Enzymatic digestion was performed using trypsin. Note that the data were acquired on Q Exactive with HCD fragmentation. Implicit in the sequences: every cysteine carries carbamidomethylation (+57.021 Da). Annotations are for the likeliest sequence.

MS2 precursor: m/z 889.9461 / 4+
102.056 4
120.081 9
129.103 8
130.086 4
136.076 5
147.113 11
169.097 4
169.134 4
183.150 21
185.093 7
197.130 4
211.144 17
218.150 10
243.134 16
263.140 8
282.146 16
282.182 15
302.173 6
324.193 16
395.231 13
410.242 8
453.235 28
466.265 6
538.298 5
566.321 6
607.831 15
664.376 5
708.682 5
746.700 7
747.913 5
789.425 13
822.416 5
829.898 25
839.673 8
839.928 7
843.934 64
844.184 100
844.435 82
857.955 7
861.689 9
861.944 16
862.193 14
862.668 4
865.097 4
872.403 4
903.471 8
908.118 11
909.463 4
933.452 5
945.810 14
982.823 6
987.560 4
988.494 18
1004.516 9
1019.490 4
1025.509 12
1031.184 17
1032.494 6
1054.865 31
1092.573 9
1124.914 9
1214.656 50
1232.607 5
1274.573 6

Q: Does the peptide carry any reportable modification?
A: Yes, the peptide has acetylation on the N-terminus.

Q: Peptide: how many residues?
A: Length: 32 residues.

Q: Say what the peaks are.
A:
m/z 147.11: y1 +K
m/z 218.15: y2 +A
m/z 933.45: y9
m/z 1274.57: y12 +PED
m/z 829.90: y15²⁺ +LRD
m/z 708.68: y19³⁺
m/z 746.70: y20³⁺ +N
m/z 1232.61: y22²⁺ +LL
m/z 865.10: y23³⁺ +E
m/z 908.12: y24³⁺ +E
m/z 945.81: y25³⁺ +L
m/z 988.49: y26³⁺ +Q
m/z 1031.18: y27³⁺ +Q
m/z 1054.87: y28³⁺ +A
m/z 1092.57: y29³⁺ +L
m/z 1124.91: y30³⁺ +P
m/z 843.93: y30⁴⁺
m/z 861.69: y31⁴⁺ +A
m/z 185.09: b2 +[+42.0106]-AA
m/z 282.15: b3 +P
m/z 395.23: b4 +L
m/z 466.27: b5 +A
m/z 129.10: y1-H2O
m/z 130.09: y1-NH3
m/z 282.18: internal APL
m/z 410.24: internal PLAQ
m/z 538.30: internal PLAQQ
m/z 102.06: imm. E
m/z 844.18: y30⁴⁺ iso1
m/z 844.44: y30⁴⁺ iso2
m/z 861.94: y31⁴⁺ iso1
m/z 862.19: y31⁴⁺ iso2

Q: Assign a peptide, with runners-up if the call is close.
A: [+42.0106]-AAPLAQQLEELLNPRPDLRDPEDDAEEATVAK (99%)